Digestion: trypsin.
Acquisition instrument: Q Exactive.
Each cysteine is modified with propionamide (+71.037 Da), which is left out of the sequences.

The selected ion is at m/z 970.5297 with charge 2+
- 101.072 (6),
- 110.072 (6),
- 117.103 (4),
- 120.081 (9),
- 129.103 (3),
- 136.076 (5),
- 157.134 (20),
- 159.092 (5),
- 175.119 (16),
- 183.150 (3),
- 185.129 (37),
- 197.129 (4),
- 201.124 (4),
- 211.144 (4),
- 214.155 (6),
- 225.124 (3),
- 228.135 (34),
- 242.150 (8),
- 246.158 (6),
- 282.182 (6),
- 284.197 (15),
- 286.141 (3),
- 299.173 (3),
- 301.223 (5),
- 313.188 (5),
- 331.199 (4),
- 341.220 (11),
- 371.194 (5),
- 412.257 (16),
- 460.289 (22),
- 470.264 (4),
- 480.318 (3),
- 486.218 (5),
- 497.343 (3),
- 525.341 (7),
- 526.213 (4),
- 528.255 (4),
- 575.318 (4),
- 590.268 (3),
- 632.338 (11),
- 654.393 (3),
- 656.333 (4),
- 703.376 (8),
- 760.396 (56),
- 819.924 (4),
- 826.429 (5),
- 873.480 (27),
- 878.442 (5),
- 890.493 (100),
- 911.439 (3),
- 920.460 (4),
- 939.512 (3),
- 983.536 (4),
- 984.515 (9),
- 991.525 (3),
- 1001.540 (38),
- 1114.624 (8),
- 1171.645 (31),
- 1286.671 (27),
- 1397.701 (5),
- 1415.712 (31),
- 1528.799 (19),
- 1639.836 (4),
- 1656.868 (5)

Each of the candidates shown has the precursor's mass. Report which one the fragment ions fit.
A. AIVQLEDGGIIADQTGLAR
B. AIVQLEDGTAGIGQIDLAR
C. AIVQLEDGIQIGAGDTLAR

C, AIVQLEDGIQIGAGDTLAR. In terms of matched b and y ions, the counts are 15 for A, 14 for B and 21 for C.

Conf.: secure, 99%
What each peak is: 760.396 = y8, 1001.540 = y10, 185.129 = b2, 228.135 = int VQ, 1171.645 = y12, 1415.712 = y14, 1286.671 = y13, 873.480 = y9, 460.289 = y4, 157.134 = a2, 1528.799 = y15, 175.119 = y1, 412.257 = b4, 284.197 = b3, 632.338 = y6, 341.220 = int IVQ, 984.515 = y10-NH3, 703.376 = y7, 1114.624 = y11, 242.150 = int QL, 525.341 = b5, 101.072 = imm(Q), 246.158 = y2, 214.155 = int QL-CO, 1397.701 = y14-H2O, 486.218 = int QLED, 1656.868 = y16, 826.429 = b8, 371.194 = int QLE, 1639.836 = y16-NH3, 983.536 = y10-H2O, 470.264 = int VQLE, 819.924 = y16-H2O²⁺, 575.318 = y5, 299.173 = int GIQ, 497.343 = a5, 939.512 = b9, 286.141 = int DGI